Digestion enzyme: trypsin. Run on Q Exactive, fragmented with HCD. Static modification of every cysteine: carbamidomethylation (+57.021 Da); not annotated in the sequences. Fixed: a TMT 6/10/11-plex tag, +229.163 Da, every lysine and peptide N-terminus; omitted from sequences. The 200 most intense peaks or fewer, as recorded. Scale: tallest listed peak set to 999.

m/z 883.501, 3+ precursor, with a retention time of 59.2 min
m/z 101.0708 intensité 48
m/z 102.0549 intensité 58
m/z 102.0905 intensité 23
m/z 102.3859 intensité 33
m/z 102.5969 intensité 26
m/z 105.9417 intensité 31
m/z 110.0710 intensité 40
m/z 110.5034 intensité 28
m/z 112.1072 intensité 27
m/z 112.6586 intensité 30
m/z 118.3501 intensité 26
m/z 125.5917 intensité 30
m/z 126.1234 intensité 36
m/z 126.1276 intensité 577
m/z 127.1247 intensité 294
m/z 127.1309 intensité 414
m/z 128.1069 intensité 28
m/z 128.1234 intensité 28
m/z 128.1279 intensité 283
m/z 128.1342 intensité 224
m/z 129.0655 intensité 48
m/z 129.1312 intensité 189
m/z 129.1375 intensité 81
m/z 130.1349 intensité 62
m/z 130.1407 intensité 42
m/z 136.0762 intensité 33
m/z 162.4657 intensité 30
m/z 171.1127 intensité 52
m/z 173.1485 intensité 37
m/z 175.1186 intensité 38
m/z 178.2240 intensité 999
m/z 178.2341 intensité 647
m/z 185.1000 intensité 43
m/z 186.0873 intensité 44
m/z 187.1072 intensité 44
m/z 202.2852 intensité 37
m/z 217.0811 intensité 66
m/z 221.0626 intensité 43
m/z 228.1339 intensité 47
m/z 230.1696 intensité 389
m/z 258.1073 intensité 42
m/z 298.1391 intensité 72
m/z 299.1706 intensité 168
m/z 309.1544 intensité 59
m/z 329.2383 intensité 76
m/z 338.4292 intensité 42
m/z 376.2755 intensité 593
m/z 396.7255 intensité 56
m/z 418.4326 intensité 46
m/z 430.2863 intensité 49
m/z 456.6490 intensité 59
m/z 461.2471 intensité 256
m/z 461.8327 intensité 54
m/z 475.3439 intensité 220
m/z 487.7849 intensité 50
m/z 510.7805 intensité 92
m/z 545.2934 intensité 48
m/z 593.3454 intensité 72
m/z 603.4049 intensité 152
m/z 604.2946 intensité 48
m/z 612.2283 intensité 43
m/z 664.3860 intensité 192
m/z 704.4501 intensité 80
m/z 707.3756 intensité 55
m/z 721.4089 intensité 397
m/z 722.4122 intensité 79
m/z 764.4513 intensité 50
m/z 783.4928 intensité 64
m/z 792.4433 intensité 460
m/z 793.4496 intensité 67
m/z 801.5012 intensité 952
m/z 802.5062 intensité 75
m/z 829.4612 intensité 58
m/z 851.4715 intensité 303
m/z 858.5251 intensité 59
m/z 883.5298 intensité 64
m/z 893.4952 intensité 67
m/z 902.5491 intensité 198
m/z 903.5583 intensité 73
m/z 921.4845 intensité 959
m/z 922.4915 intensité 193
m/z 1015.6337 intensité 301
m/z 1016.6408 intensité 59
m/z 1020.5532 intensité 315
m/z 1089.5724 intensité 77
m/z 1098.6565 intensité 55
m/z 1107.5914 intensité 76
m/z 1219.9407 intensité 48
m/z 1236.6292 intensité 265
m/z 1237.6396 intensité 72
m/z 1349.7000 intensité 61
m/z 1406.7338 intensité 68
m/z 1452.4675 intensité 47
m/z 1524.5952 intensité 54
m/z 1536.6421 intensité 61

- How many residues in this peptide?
  It contains 21 residues.

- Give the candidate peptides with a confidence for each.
  VTYAGAEVSELGQVLTPTQVK (prob. 0.99)

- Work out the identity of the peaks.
  101.07 (immonium Q), 102.05 (immonium E), 126.12 (reporter), 126.13 (reporter), 127.12 (reporter), 127.13 (reporter), 128.12 (reporter), 128.13 (reporter), 128.13 (reporter), 129.07 (internal AG), 129.13 (reporter), 129.14 (reporter), 130.13 (reporter), 130.14 (reporter), 136.08 (immonium Y), 171.11 (internal LG), 186.09 (internal GQ), 187.11 (internal VS), 217.08 (internal SE), 228.13 (internal QV), 230.17 (tag ion), 258.11 (internal GAE), 299.17 (internal LGQ), 329.24 (b1), 376.28 (y1), 430.29 (b2), 475.34 (y2), 593.35 (b3), 603.40 (y3), 664.39 (b4), 704.45 (y4), 721.41 (b5), 722.41 (b5 13C), 764.45 (a6), 783.49 (y5-18), 792.44 (b6), 793.45 (b6 13C), 801.50 (y5), 802.51 (y5 13C), 893.50 (a7), 902.55 (y6), 903.56 (y6 13C), 921.48 (b7), 922.49 (b7 13C), 1015.63 (y7), 1016.64 (y7 13C), 1020.55 (b8), 1089.57 (b9-18), 1107.59 (b9), 1236.63 (b10), 1237.64 (b10 13C), 1406.73 (b12)

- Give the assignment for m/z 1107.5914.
  The m/z 1107.5914 peak is b9, meaning the first 9 residues (VTYAGAEVS), charge 1+.